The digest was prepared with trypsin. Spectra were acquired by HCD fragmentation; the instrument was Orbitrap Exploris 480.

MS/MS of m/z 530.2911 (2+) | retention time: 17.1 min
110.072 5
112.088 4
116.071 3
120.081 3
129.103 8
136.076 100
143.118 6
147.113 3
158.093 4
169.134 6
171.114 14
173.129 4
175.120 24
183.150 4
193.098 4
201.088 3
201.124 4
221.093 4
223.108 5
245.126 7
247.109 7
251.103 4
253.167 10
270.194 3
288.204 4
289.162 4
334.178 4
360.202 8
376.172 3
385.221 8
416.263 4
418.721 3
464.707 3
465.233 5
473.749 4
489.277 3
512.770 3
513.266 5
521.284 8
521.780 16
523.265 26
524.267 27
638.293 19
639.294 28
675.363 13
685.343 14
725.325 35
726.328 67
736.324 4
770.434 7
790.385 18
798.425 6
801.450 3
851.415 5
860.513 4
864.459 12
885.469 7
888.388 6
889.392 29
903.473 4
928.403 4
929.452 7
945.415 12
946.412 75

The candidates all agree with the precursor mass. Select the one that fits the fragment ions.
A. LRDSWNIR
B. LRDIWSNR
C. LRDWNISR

C; LRDWNISR.

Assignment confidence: 99%
Peak labels:
m/z 175.120: y1
m/z 489.277: y4
m/z 675.363: y5
m/z 790.385: y6
m/z 473.749: y7^2
m/z 270.194: b2
m/z 385.221: b3
m/z 685.343: b5
m/z 798.425: b6
m/z 885.469: b7
m/z 158.093: y1-17
m/z 245.126: y2-17
m/z 929.452: y7-17
m/z 465.233: y7-17^2
m/z 253.167: b2-17
m/z 770.434: a6
m/z 521.284: parent-18^2
m/z 521.780: parent-17^2
m/z 112.088: imm(R-17)